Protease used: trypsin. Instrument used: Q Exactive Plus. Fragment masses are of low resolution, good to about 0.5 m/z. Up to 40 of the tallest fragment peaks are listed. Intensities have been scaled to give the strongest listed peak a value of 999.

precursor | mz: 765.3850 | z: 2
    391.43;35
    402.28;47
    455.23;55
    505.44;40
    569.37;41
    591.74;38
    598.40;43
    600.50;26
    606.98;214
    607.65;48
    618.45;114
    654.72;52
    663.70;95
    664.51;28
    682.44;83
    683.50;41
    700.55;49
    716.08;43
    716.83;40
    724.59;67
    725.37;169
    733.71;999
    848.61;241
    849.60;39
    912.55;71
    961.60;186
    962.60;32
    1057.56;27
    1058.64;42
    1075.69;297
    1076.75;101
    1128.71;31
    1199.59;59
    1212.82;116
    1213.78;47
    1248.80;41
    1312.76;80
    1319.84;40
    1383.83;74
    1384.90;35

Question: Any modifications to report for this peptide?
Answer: Yes. To be listed: oxidation on M2.

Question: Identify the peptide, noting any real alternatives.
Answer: GM(ox)IHNLTESEALAK
How sure: very strong

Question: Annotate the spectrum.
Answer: 402.28 [y4], 455.23 [b4], 569.37 [b5], 606.98 [y11 2+], 618.45 [y6], 663.70 [y12 2+], 682.44 [b6], 683.50 [b6 13C], 848.61 [y8], 849.60 [y8 13C], 912.55 [b8], 961.60 [y9], 962.60 [y9 13C], 1058.64 [y10-NH3], 1075.69 [y10], 1076.75 [y10 13C], 1128.71 [b10], 1199.59 [b11], 1212.82 [y11], 1213.78 [y11 13C], 1312.76 [b12], 1383.83 [b13], 1384.90 [b13 13C]